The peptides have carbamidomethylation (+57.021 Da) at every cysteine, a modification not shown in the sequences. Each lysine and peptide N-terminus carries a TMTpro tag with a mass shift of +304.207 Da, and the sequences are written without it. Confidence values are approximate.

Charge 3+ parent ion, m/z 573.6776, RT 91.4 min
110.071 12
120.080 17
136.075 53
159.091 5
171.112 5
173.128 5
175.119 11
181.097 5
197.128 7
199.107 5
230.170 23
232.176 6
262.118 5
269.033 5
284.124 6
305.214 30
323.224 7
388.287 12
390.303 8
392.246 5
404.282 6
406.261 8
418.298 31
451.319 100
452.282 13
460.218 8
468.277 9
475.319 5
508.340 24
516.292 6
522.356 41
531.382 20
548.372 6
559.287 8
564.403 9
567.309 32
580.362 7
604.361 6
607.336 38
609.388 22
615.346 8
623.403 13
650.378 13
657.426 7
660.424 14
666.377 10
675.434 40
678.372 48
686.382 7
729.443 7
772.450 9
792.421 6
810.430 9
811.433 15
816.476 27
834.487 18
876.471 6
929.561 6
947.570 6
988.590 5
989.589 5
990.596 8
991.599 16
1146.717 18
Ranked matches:
* ILESSLYSAK (prob. 99%)
Modifications: only the fixed ones
Elemental formula: C66[13C]14H133N13[15N]4O23
Theoretical neutral mass: 1718.0111 Da
Precursor mass error: -0.1 ppm
Protein: Integrin alpha-5 (Itga5, P11688)
Protein positions: 123-132
Taxon: Mus musculus
Labelled peaks: 136.075 is Imm-Y; 305.214 is whole tag; 390.303 is a1; 418.298 is b1; 451.319 is y1; 522.356 is y2; 531.382 is b2; 609.388 is y3; 660.424 is b3; 729.443 is b4-H2O; 772.450 is y4; 816.476 is b5-H2O; 834.487 is b5; 929.561 is b6-H2O; 947.570 is b6

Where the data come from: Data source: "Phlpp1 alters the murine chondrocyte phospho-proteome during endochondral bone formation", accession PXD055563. The sample under study is from Mus musculus. Recorded for this sample: material: chondrocytes; extract: total protein (unenriched); fraction: 02. Enzymatic digestion was performed using trypsin. Spectra were acquired on Orbitrap Fusion Lumos.